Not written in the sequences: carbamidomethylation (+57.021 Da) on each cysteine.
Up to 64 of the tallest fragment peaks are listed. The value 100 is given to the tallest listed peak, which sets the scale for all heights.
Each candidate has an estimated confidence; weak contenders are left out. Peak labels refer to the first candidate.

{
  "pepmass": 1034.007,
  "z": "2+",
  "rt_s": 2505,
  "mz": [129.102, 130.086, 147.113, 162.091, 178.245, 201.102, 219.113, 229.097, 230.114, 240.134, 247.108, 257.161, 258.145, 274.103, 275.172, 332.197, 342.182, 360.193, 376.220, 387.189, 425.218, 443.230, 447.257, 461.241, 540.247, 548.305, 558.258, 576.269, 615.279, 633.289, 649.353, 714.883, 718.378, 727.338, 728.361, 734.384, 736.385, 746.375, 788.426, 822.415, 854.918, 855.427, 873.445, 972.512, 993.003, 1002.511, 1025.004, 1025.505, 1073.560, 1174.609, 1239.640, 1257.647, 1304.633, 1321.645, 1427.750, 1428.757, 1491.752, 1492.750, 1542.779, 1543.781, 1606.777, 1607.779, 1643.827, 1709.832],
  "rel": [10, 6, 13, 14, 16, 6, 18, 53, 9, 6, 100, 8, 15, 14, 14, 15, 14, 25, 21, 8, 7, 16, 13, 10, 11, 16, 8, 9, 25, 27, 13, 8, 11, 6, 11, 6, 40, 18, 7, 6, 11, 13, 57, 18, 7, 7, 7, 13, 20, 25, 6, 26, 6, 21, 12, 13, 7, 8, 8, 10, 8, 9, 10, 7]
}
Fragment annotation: 147.113 (y1+ +K) | 275.172 (y2+ +Q) | 376.220 (y3+ +T) | 447.257 (y4+ +A) | 548.305 (y5+ +T) | 649.353 (y6+ +T) | 736.385 (y7+ +S) | 873.445 (y8+ +H) | 972.512 (y9+ +V) | 1073.560 (y10+ +T) | 1174.609 (y11+ +T) | 1321.645 (y12+ +M[+15.9949]) | 1491.752 (y14+ +GL) | 1606.777 (y15+ +D) | 247.108 (b2+ +[+42.0106]-FG) | 360.193 (b3+ +I) | 461.241 (b4+ +T) | 576.269 (b5+ +D) | 633.289 (b6+ +G) | 746.375 (b7+ +L) | 129.102 (y1-H2O+) | 130.086 (y1-NH3+) | 257.161 (y2-H2O+) | 258.145 (y2-NH3+) | 718.378 (y7-H2O+) | 855.427 (y8-H2O+) | 1257.647 (y12-CH4SO+) | 1427.750 (y14-CH4SO+) | 1542.779 (y15-CH4SO+) | 1643.827 (y16-CH4SO+) | 229.097 (b2-H2O+) | 342.182 (b3-H2O+) | 443.230 (b4-H2O+) | 558.258 (b5-H2O+) | 615.279 (b6-H2O+) | 728.361 (b7-H2O+) | 162.091 (a1+) | 219.113 (a2+) | 332.197 (a3+) | 1025.004 (precursor-H2O++) | 1025.505 (precursor-NH3++) | 230.114 (TQ internal) | 274.103 (TDG internal) | 387.189 (GITD internal) | 425.218 (TVHS internal) | 1428.757 (y14-CH4SO+ iso1) | 1492.750 (y14+ iso1) | 1543.781 (y15-CH4SO+ iso1) | 1607.779 (y15+ iso1)
Best match: [+42.0106]-FGITDGLM[+15.9949]TTVHSTTATQK
Confidence in the match: probable
Other contenders: none
Modifications: acetylation on the N-terminus and oxidation on M8; Bond coverage: 17 of 18; Measured neutral mass: 2065.999 Da

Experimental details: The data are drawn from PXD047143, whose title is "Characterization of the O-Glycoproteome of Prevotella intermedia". Taxon: Prevotella intermedia ATCC 25611 = DSM 20706. Sample details: strain: ATCC 25611. Digestion protease: trypsin. Measurements were performed with Orbitrap Fusion Lumos as the instrument.